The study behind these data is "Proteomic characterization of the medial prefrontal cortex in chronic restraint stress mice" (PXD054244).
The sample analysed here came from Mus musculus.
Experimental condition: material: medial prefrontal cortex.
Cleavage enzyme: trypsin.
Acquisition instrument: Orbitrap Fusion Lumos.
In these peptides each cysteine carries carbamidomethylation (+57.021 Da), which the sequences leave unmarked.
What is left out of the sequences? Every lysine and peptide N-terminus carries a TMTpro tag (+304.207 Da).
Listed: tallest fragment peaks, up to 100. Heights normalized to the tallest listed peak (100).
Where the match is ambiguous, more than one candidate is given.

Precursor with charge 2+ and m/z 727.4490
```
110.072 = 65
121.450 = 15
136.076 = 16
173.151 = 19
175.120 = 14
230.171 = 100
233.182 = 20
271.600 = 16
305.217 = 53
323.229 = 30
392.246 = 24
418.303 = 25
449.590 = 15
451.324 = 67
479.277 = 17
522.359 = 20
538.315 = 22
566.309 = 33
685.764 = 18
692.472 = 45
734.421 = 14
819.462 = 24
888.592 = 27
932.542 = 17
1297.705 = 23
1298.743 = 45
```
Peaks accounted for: 305.217 [whole tag]; 392.246 [b1]; 451.324 [y1]; 479.277 [b2]; 522.359 [y2]; 538.315 [a3]; 566.309 [b3]; 692.472 [y4]; 819.462 [b6]; 888.592 [y6]; 932.542 [b7]
Proposed peptides:
* SSSPVGLAK: 99%
Modified residues: only the fixed ones
Chemical formula: C52[13C]14H114N12[15N]4O19
Monoisotopic mass: 1452.8797 Da
Precursor mass error: +2.6 ppm
Intensity explained: 44%
Source protein: Eukaryotic translation initiation factor 4E transporter (Eif4enif1, Q9EST3)
Organism: Mus musculus